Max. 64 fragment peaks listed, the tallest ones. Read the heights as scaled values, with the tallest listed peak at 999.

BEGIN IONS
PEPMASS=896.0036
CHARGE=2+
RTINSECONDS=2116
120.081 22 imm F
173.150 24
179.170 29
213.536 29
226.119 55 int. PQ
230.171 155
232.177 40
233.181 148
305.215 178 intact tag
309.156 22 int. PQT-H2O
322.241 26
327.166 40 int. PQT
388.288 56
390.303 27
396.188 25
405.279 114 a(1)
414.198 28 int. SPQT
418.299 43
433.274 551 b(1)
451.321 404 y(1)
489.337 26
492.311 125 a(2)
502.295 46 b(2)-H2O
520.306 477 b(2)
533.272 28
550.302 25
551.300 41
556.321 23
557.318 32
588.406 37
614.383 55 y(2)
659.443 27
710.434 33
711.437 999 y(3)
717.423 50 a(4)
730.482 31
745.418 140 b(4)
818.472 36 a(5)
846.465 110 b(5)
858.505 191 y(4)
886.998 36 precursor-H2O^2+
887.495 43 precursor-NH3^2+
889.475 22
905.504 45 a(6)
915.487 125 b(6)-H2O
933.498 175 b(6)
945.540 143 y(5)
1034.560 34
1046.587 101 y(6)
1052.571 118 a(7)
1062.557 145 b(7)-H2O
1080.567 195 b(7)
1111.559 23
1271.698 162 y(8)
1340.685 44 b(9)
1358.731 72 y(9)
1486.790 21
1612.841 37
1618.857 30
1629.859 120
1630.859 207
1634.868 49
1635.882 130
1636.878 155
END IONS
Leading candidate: [TMTpro]-QSPQTSFPYK[TMTpro]
Confidence: high, 99%
Molecular formula: C70[13C]14H129N15[15N]4O23 | Theoretical neutral mass: 1789.9860 Da | Mass error: +3.7 ppm | Backbone bonds with an ion: 8 of 9 | From protein: MAP7 domain-containing protein 3 (MAP7D3, Q8IWC1) | Protein positions: 532-541 | Stretches of unproven order: P3-Q4

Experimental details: The analysed material came from Homo sapiens. Experimental condition: material: cells; health: childhood B cell precursor acute lymphoblastic leukemia; extract: soluble protein after heat treatment; fraction: 56. The digest was prepared with trypsin. MS/MS on Q Exactive HF, fragmentation by HCD.